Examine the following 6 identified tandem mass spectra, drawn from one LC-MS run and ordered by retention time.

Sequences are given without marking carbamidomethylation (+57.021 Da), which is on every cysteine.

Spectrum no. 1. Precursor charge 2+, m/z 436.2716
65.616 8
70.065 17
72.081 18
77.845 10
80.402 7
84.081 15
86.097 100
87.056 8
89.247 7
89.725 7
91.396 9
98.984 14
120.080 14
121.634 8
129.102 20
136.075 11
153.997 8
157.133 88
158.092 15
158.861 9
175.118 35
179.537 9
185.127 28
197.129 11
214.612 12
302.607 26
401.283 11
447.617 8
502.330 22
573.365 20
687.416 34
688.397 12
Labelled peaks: 175.12 y1 +R, 401.28 y3 +II, 502.33 y4 +T, 573.37 y5 +A, 687.42 y6 +N, 185.13 b2 +AL, 158.09 y1-NH3, 157.13 a2, 86.10 Imm-L/I, 87.06 Imm-N
Putative peptide: ALNATIIR (0.99)

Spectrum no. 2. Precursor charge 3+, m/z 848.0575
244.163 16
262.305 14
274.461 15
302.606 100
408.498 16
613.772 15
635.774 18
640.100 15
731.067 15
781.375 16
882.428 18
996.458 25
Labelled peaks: 244.16 y2 +PK, 781.38 y7, 882.43 y8 +T, 996.46 y9 +N, 635.77 b10²⁺
Putative peptide: DSEFKEYHFSYINTSTPDHPK (0.90)

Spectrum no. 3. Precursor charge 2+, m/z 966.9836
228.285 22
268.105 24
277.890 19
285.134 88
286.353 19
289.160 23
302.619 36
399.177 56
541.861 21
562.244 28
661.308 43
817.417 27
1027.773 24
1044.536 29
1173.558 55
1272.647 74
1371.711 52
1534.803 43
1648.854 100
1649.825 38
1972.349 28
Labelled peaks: 289.16 y3 +GGR, 817.42 y8, 1044.54 y10 +NL, 1272.65 y12 +VE, 1371.71 y13 +V, 1534.80 y14 +Y, 1648.85 y15 +N, 285.13 b2 +FH, 399.18 b3 +N, 562.24 b4 +Y, 661.31 b5 +V
Putative peptide: FHNYVVENLATINEGGR (0.90)

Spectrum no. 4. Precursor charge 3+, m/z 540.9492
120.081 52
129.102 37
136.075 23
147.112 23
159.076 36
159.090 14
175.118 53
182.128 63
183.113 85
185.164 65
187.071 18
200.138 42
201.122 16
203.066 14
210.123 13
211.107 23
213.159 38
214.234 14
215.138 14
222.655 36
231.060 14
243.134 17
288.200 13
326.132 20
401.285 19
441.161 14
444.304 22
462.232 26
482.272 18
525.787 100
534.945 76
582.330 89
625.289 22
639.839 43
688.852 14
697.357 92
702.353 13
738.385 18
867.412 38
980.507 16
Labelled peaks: 175.12 y1 +R, 288.20 y2 +L, 444.30 y3 +R, 222.66 y3²⁺, 482.27 y8²⁺, 525.79 y9²⁺ +S, 582.33 y10²⁺ +L, 639.84 y11²⁺ +D, 697.36 y12²⁺ +D, 688.85 y12-NH3²⁺, 738.39 y13-NH3²⁺, 210.12 b2-H2O, 211.11 b2-NH3, 326.13 b3-NH3, 441.16 b4-NH3, 200.14 a2, 534.95 precursor-H2O³⁺, 183.11 LS-H2O internal, 201.12 LS internal, 203.07 DD-CO internal, 231.06 DD internal, 120.08 Imm-F
Putative peptide: QVDDLSGSFIDRLR (0.99)

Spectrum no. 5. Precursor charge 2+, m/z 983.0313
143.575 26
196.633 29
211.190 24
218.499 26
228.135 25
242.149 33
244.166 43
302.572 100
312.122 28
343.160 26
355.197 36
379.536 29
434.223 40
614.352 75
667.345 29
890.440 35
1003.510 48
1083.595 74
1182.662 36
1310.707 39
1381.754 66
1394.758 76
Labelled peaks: 244.17 y2 +PK, 1083.60 y9, 1182.66 y10 +V, 1310.71 y11 +Q, 1381.75 y12 +A, 242.15 b3 +GAI, 355.20 y3-NH3, 343.16 DQV internal
Putative peptide: GAIDQVAQVAQINWVQPK (0.90)

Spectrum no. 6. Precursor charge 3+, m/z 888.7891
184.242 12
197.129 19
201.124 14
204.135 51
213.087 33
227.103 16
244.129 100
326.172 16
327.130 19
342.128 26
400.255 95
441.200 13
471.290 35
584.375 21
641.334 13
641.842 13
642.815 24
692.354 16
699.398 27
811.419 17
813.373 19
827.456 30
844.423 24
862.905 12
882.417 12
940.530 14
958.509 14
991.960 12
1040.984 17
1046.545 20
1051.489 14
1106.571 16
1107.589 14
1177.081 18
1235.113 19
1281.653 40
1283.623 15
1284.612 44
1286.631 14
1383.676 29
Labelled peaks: 204.14 y2 +GK, 400.26 y4 +PV, 471.29 y5 +A, 584.38 y6 +I, 699.40 y7 +D, 827.46 y8 +Q, 940.53 y9 +I, 1281.65 y12 +PDE, 641.33 y12²⁺, 1046.55 y19²⁺, 1177.08 y21²⁺ +NF, 197.13 b2 +VP, 1383.68 b12, 692.35 b12²⁺, 862.91 b15²⁺ +PDE, 1040.98 b18²⁺ +IQD, 213.09 PD internal, 326.17 PDL internal, 327.13 PDN internal, 342.13 PDE internal
Putative peptide: VPDNFTLRPDLDPDEIQDIAPVGK (0.90)

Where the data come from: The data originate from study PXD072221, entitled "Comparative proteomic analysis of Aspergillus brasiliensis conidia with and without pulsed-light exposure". In terms of species, the sample is from Aspergillus brasiliensis CBS 101740. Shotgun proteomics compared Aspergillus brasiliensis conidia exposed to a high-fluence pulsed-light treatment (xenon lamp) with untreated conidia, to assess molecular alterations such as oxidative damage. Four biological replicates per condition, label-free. Sample conditions: strain: CBS 101740; material: conidia; treatment: untreated control; dose: 0 J/cm2. Proteolysis: trypsin. MS instrument: Q Exactive HF.